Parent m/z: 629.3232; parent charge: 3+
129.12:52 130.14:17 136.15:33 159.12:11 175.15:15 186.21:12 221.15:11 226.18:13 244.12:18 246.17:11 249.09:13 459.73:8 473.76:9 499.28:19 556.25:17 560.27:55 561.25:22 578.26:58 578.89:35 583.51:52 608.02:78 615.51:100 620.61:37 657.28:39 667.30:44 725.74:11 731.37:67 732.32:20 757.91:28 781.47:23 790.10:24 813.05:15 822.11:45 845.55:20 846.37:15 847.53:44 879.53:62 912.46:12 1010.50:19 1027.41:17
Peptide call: KDQGIDLRNDPLAM(ox)QR
Probability correct: 0.90
PTMs: oxidation on M14
Molecular formula: C77H132N26O27S
Monoisotopic mass: 1884.9476 Da
Precursor mass error: +0.1 ppm
Explained intensity: 43%
Bond coverage: 6 of 15
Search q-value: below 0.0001
Observed mass: 1884.948 Da
Residues the ladder does not order: G4-D6, L7-D10, P11-Q15
Fragment ions:
ion	m/z
y1	175.15
b2	244.12
b10²⁺	578.26
y10²⁺	615.51
b6	657.28
y6	731.37
y6 13C	732.32
y13²⁺	757.91
y14-H2O²⁺	813.05
y14²⁺	822.11
b15-H2O²⁺	847.53
y15²⁺	879.53

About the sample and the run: The digest was prepared with trypsin. Run on Orbitrap Fusion, fragmented with HCD. Fragment masses are of low resolution, good to about 0.5 m/z.